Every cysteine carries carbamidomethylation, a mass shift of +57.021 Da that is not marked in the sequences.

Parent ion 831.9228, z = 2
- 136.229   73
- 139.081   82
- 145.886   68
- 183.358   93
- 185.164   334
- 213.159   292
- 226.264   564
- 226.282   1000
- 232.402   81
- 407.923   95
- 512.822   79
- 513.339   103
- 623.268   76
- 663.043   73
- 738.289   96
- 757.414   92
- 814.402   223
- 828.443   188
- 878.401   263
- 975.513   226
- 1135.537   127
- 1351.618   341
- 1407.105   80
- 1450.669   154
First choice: LVVSECFADEGPVLK
Match confidence: confident
Competing matches: none found
Mods: only the fixed ones
Calculated mass: 1661.8335 Da
Explained intensity: 35%
Backbone bonds with an ion: 7 of 14
From protein: Large ribosomal subunit protein uL22c (ERY2, Q84U21)
Residues: 132-146
Neutral mass: 1661.831 Da
Interpreted peaks:
- 136.229   73 ?
- 139.081   82 ?
- 145.886   68 ?
- 183.358   93 ?
- 185.164   334 a2
- 213.159   292 b2
- 226.264   564 ?
- 226.282   1000 ?
- 232.402   81 ?
- 407.923   95 ?
- 512.822   79 ?
- 513.339   103 y5
- 623.268   76 ?
- 663.043   73 ?
- 738.289   96 ?
- 757.414   92 y7
- 814.402   223 ?
- 828.443   188 y8
- 878.401   263 ?
- 975.513   226 y9
- 1135.537   127 y10
- 1351.618   341 y12
- 1407.105   80 ?
- 1450.669   154 ?

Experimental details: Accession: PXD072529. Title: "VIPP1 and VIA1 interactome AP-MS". The study's record names Synechocystis sp. PCC 6803 and Chlamydomonas reinhardtii. Conditions of this sample: extract: co-immunoprecipitation eluate, in-gel trypsin digest. Proteins were cut into peptides with trypsin. Method used for fragmentation: HCD.